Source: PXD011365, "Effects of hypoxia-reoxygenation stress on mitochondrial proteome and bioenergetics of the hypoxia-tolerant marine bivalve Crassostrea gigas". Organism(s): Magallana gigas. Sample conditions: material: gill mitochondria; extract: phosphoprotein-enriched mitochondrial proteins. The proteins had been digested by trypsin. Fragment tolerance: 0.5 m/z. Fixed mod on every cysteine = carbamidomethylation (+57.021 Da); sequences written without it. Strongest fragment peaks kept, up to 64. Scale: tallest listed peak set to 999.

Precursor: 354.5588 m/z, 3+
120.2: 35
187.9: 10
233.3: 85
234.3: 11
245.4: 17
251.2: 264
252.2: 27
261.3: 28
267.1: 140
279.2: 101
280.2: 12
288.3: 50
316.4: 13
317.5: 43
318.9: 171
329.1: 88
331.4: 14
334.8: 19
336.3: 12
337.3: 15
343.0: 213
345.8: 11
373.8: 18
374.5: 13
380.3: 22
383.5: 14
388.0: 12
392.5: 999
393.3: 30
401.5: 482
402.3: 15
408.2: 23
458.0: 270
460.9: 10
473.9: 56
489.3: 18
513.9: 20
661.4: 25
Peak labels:
y(2) +LR	288.3
y(7)++	458.0
b(2) +FI	261.3
b(5) +RPF	661.4
y(6)-H2O++	392.5
a(2)	233.3
y(3) or y(6)++	401.5
Top hit: FIRPFILR 90%
Precursor error: +0.0 ppm | Share of listed intensity explained: 57% | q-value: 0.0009 | Stretches of unproven order: R3-F5, L7-R8